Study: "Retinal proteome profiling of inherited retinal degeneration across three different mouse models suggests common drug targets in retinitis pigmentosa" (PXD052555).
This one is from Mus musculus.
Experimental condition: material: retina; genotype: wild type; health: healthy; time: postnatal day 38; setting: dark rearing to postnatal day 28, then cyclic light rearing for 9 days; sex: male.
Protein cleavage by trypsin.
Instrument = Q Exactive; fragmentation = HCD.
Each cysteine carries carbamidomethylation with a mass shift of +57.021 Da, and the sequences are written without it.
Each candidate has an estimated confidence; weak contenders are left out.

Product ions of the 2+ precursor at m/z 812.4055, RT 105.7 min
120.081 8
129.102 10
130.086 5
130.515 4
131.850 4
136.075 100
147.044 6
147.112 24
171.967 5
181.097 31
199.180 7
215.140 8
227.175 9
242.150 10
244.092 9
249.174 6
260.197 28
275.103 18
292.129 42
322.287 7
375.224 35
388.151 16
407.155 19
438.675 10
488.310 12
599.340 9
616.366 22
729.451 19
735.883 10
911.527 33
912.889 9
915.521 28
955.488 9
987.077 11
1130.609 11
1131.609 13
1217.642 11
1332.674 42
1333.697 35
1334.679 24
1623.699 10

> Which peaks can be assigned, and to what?
y1 +K = 147.112; y2 +L = 260.197; y3 +D = 375.224; y4 +I = 488.310; y5 +Q = 616.366; y6 +L = 729.451; y7 +W = 915.521; y9 +SQ = 1130.609; y10 +S = 1217.642; y11 +D = 1332.674; b2 +YQ = 292.129; b3 +D = 407.155; y1-H2O = 129.102; y1-NH3 = 130.086; y5-NH3 = 599.340; b2-NH3 = 275.103; int. LQ = 242.150; int. QD = 244.092; Y immonium = 136.075; y9 13C = 1131.609

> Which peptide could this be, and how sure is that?
YQDSSQWLQIDLK (0.99)

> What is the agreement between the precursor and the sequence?
The theoretical m/z is 812.4043, which gives an error of +1.5 ppm.

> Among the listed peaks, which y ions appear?
y1, y2, y3, y4, y5, y6, y7, y9, y10 and y11.

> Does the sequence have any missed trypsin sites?
There are none.

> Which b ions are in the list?
b2 and b3.